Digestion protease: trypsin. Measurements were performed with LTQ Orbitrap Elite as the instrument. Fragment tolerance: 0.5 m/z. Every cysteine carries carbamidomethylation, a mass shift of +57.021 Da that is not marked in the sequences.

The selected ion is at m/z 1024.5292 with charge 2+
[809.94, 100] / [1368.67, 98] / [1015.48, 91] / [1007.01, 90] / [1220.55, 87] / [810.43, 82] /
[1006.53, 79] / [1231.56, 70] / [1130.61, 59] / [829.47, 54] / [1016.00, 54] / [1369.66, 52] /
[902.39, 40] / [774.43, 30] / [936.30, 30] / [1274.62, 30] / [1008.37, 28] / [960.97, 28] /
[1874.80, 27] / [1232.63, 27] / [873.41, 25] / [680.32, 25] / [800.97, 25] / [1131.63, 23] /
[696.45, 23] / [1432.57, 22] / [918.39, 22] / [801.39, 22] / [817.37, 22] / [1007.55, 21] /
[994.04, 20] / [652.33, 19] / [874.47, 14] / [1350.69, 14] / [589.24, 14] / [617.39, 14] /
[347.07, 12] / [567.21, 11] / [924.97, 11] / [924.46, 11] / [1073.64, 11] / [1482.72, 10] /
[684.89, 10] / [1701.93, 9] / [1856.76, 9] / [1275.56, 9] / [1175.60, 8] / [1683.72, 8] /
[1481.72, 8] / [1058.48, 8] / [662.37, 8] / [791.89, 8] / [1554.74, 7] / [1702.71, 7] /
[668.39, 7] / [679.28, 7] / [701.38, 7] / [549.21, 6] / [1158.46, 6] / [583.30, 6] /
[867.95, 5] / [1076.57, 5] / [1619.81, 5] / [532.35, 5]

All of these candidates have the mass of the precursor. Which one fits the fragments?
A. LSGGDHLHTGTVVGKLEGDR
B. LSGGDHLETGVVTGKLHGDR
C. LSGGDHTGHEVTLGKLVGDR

Candidate A. Matching b and y ions: 21 for A, 12 for B and 10 for C.

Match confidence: confident, 99%
Identified fragments: 347.07 is y3, 549.21 is b6-18, 567.21 is b6, 589.24 is y5, 652.33 is a7, 662.37 is b7-18, 680.32 is b7, 684.89 is y13(2+), 774.43 is y7, 800.97 is y15-18(2+), 809.94 is y15(2+), 817.37 is b8, 867.95 is y16(2+), 873.41 is y8, 874.47 is y8 iso1, 918.39 is b9, 924.46 is y18(2+), 1015.48 is prec-18(2+), 1058.48 is b11-18, 1073.64 is y10, 1076.57 is b11, 1130.61 is y11, 1131.63 is y11 iso1, 1158.46 is b12-17, 1175.60 is b12, 1231.56 is y12, 1232.63 is y12 iso1, 1274.62 is b13, 1275.56 is b13 iso1, 1350.69 is y13-18, 1368.67 is y13, 1369.66 is y13 iso1, 1481.72 is y14, 1554.74 is b16-18, 1701.93 is b17